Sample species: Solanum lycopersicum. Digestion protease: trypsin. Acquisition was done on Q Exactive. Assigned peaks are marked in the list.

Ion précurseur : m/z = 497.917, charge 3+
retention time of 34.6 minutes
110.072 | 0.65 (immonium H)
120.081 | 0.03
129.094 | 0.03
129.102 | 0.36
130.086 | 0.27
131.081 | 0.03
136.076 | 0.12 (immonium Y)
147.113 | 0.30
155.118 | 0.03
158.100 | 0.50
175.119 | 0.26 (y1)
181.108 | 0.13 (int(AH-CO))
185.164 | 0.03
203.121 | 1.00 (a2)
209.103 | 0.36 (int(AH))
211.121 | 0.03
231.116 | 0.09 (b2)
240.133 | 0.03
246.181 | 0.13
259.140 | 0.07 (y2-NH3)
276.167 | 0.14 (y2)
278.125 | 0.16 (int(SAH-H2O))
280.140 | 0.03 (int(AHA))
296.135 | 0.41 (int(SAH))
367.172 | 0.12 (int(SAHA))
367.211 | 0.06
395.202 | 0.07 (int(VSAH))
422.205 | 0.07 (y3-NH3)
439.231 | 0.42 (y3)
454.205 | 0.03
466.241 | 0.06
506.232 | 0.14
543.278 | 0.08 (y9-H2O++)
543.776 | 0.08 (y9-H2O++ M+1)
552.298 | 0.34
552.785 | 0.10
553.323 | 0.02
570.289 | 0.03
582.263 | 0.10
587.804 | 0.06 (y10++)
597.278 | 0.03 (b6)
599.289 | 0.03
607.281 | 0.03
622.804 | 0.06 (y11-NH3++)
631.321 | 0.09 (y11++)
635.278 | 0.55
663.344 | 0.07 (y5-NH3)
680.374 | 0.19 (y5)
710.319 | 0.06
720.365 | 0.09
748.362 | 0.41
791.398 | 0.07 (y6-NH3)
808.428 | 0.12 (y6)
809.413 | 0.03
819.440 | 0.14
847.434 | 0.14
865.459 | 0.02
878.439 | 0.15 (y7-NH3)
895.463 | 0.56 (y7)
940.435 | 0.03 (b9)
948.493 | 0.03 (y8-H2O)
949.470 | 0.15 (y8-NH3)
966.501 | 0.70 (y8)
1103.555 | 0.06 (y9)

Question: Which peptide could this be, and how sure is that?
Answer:
1. MVSAHASQQIYTR (0.99)
Likely also present: ARYDEIVK, charge 2, m/z 497.27; its peaks: 147.113 y1, 246.181 y2, 506.232 b4, 635.278 b5, 748.362 b6, 847.434 b7